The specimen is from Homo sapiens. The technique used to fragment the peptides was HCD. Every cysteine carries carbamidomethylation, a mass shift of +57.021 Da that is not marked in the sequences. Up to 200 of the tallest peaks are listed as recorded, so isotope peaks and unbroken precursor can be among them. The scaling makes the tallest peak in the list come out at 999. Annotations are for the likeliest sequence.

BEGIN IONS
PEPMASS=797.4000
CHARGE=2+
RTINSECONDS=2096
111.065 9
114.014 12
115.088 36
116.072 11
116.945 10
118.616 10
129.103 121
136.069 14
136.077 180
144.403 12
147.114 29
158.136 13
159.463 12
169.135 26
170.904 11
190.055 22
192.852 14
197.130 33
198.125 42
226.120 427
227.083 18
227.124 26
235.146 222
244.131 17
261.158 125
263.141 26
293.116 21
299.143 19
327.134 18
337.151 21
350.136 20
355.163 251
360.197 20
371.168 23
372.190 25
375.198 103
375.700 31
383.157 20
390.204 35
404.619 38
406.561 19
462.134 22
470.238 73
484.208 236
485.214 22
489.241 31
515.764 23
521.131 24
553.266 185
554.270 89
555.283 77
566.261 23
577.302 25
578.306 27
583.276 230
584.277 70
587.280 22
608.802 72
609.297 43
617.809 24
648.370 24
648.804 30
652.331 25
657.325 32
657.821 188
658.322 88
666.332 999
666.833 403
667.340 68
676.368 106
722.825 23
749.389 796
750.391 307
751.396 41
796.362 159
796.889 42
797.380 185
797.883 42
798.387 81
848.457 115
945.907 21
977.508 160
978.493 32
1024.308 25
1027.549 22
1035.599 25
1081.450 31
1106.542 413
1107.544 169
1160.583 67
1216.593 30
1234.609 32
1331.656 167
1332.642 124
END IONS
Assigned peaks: y1 +K = 147.114 | y2 +N = 261.158 | y3 +E = 390.204 | y4 +Y = 553.266 | y5 +V = 652.331 | y6 +P = 749.389 | y6++ = 375.198 | y7 +V = 848.457 | y8 +E = 977.508 | y9 +E = 1106.542 | y10 +Q = 1234.609 | y10++ = 617.809 | y11 +P = 1331.656 | y11++ = 666.332 | b2 +YV = 263.141 | b3 +P = 360.197 | y1-H2O = 129.103 | y2-NH3 = 244.131 | y3-H2O = 372.190 | y10-H2O = 1216.593 | y10-H2O++ = 608.802 | y11-H2O++ = 657.325 | y11-NH3++ = 657.821 | b4-H2O = 470.238 | a2 = 235.146 | int(VP-CO) = 169.135 | int(VP) = 197.130 | int(PQ-CO) = 198.125 | int(PQ) = 226.120 | int(YE) = 293.116 | int(PQE-H2O) = 337.151 | int(PQE) = 355.163 | int(PQEE) = 484.208 | int(PVYE) = 489.241 | int(PQEEV) = 583.276 | Imm-Y = 136.077 | int(PQ) isotope = 227.124 | y6++ isotope = 375.700 | int(PQEE) isotope = 485.214 | y4 isotope = 554.270 | int(PQEEV) isotope = 584.277 | y11-NH3++ isotope = 658.322 | y11++ isotope = 666.833 | y11++ 2nd isotope = 667.340 | y6 isotope = 750.391 | y6 2nd isotope = 751.396 | y9 isotope = 1107.544
Peptide matches:
  YVPQEEVPVYENK (very strong)
Modifications: none | Calculated mass: 1592.7722 Da | Mass error: +8.3 ppm | Explained intensity: 80% | Source protein: Partner of Y14 and mago (PYM1, Q9BRP8) | Position in protein: 36-48 | Organism: Homo sapiens | Observed mass: 1592.785 Da | Residues whose order the peaks leave open: Y1-V2